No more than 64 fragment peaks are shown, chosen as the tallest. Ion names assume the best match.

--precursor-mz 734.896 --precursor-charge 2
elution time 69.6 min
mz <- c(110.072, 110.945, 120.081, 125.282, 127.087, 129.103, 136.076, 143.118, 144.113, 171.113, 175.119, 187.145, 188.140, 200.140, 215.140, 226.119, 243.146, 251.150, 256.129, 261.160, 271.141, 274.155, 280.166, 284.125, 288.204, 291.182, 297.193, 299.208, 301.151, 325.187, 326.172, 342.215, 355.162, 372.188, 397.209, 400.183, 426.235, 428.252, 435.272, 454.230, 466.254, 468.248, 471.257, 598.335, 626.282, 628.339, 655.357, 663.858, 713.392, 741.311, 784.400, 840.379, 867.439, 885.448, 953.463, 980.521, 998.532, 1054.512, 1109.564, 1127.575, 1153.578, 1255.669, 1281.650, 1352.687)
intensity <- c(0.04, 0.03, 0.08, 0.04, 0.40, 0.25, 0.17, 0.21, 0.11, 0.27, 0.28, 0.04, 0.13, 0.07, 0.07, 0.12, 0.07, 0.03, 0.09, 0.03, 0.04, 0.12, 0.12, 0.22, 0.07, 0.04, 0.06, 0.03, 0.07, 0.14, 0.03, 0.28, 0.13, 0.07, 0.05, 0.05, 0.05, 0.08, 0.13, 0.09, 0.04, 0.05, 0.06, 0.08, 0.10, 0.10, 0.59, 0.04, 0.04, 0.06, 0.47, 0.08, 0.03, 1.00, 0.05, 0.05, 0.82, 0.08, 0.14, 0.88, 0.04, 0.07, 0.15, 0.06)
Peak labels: -
Candidates, best first: no confident match

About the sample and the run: This one is from Methanococcus maripaludis. Sample conditions: strain: JJ (DSM 2067); genome: CP026606; material: cells; medium: McSe medium. Protein digestion was performed with trypsin. Tandem mass spectra were obtained on Q Exactive by means of HCD fragmentation.